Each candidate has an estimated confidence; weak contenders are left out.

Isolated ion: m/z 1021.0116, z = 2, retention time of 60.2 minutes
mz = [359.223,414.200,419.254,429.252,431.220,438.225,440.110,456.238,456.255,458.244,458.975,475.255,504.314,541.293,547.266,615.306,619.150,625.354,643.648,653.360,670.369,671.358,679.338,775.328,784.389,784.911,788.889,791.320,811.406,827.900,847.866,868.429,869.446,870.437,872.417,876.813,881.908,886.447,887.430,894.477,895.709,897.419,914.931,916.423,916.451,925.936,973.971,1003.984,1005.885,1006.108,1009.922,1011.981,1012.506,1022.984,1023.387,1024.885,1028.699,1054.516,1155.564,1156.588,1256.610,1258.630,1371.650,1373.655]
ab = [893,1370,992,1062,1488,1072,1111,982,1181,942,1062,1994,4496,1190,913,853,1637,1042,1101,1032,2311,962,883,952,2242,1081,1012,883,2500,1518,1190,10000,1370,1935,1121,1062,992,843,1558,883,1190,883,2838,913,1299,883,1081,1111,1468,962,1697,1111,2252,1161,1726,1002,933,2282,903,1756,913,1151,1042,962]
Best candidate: VLSSSPVDTTSVGFC(cam)PIFK, 0.99
PTMs: carbamidomethylation on C15
Elemental formula: C92H145N21O29S
Matched intensity: 38%
Cleavages seen: 10 of 18
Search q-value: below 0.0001
Neutral mass: 2040.009 Da
Residues whose order the peaks leave open: V1-L2, P6-V7, S11-V12, F14-C15, P16-K19
Ion assignments:
868.429 y7
504.314 y4
914.931 y17 2+
811.406 y6
670.369 b7
1054.516 y9
1012.506 p-NH3 2+
784.389 y14 2+
827.900 y15 2+
1371.650 y12
456.238 b5-H2O
1256.610 y11
1155.564 y10
886.447 b9

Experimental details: Washed sperm were sonicated in lysis buffer, and protein was quantified by BCA and digested with trypsin. Peptides were separated on a 25 cm C18 column with a nanoElute UHPLC and analysed label-free on a timsTOF Pro in PASEF mode. Experimental condition: organism: Macaca fascicularis; material: sperm. The protein sample was treated with trypsin for digestion. The experiment used timsTOF Pro as its mass spectrometer.